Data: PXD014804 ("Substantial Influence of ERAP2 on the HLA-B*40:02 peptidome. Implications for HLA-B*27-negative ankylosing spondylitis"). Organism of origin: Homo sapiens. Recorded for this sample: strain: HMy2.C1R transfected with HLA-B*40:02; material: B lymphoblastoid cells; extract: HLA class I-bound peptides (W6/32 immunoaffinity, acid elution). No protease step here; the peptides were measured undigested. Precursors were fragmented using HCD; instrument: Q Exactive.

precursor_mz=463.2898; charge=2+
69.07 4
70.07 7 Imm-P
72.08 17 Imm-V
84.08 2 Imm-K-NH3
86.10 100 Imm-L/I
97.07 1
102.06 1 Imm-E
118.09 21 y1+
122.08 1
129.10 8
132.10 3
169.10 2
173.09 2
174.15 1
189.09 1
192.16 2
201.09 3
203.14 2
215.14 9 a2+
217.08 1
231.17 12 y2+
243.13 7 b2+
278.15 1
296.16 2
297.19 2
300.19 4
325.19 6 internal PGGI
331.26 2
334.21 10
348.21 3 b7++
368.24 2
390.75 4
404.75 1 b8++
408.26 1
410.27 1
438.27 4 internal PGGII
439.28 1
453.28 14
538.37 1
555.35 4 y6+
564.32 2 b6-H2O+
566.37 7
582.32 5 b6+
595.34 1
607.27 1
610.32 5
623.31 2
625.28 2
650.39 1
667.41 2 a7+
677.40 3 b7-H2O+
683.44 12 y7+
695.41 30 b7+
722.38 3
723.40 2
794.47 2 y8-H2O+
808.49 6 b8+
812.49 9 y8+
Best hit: IEKPGGIIV, 99%
Molecular formula: C43H76N10O12
Calculated monoisotopic mass: 924.5644 Da
Mass error: +0.7 ppm
From protein: Cytokine receptor-like factor 3 (CRLF3, Q8IUI8)
Protein positions: 189-197
Organism: Homo sapiens
Stretches of unproven order: P4-G6